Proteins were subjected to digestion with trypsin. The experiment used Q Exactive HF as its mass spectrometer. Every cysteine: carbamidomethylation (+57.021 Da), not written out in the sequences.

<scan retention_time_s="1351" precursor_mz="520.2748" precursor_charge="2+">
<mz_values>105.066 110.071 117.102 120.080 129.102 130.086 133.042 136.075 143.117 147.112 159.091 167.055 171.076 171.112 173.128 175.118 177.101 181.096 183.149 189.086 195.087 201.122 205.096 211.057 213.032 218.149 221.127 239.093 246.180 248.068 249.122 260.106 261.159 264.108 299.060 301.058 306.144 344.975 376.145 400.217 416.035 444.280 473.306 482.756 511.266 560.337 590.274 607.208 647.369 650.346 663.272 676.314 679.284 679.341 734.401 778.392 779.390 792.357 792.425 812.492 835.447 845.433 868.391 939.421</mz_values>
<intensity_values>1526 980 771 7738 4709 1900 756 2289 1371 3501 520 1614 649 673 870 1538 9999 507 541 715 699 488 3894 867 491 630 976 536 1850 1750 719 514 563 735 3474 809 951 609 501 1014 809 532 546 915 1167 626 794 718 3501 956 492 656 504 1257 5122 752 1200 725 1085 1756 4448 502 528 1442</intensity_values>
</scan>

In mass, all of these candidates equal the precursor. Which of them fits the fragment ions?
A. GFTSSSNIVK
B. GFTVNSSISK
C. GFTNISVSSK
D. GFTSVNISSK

A; GFTSSSNIVK. Ion matches (b and y): 9 for A, 5 for B, 5 for C and 6 for D.

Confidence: secure
Peak labels: 120.080 [Imm-F], 129.102 [y1-H2O], 130.086 [y1-NH3], 147.112 [y1], 171.076 [int. TS-H2O], 177.101 [a2], 189.086 [int. TS], 205.096 [b2], 221.127 [int. FT-CO], 246.180 [y2], 249.122 [int. FT], 306.144 [b3], 376.145 [int. SSSN], 473.306 [y4], 482.756 [y9-H2O++], 511.266 [precursor-H2O++], 560.337 [y5], 647.369 [y6], 663.272 [b7-H2O], 734.401 [y7], 835.447 [y8]